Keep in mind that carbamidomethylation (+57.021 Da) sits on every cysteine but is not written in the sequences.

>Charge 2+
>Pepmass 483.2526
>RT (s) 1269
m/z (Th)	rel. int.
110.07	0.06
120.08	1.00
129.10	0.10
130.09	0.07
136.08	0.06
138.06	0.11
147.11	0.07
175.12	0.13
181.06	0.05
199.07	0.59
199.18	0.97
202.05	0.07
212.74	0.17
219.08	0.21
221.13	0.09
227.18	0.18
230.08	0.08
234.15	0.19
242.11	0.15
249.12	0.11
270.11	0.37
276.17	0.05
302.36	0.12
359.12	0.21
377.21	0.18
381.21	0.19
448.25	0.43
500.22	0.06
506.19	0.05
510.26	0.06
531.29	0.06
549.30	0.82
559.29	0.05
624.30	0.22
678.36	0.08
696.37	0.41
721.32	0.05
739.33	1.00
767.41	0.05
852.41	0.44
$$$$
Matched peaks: 147.11 is y(1), 234.15 is y(2), 381.21 is y(3), 510.26 is y(4), 624.30 is y(5), 739.33 is y(6), 852.41 is y(7), 227.18 is b(2), 129.10 is y(1)-18, 130.09 is y(1)-17, 721.32 is y(6)-18, 199.18 is a(2), 230.08 is int(DN), 359.12 is int(DNE), 506.19 is int(DNEF), 120.08 is Imm-F
Ranking:
#1 LLDNEFSK - 0.99
Monoisotopic mass: 964.4866 Da | Explained intensity: 52% | Cleavages seen: 7 of 7 | Neutral mass: 964.491 Da | Cleavage: one end was not made by the enzyme | Order taken from the database: none

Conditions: Sample species: Legionella pneumophila. Digestion enzyme: trypsin. Acquisition details: instrument Q Exactive, fragmentation HCD.